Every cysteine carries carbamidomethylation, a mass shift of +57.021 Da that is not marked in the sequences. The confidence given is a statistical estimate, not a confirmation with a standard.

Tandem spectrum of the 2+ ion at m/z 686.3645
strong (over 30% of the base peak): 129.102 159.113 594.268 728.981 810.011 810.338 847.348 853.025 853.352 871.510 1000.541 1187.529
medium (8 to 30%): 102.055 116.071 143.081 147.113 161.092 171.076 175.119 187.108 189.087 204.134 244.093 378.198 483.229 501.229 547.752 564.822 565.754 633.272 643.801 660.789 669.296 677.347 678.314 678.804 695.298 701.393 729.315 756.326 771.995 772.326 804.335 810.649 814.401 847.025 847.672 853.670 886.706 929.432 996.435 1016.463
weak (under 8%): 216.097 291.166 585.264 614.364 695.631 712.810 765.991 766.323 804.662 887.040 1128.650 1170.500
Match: NEKEGLSSPVVGR 99%
Modified residues: none | Molecular formula: C57H98N18O21 | Share of listed intensity explained: 11% | Bond coverage: 6 of 12 | Measured neutral mass: 1370.714 Da
Matched peaks: 1000.541: y10, 564.822: y11++, 175.119: y1, 701.393: y7, 102.055: imm(E), 244.093: b2, 501.229: b4, 614.364: y6, 216.097: a2

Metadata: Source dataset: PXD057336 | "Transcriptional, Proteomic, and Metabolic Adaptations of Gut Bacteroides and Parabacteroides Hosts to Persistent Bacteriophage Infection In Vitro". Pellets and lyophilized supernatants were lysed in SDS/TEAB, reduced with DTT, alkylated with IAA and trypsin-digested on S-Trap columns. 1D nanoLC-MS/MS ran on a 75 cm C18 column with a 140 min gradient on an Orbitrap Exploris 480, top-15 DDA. Digested with trypsin. MS instrument: Orbitrap Exploris 480 | fragmentation: HCD.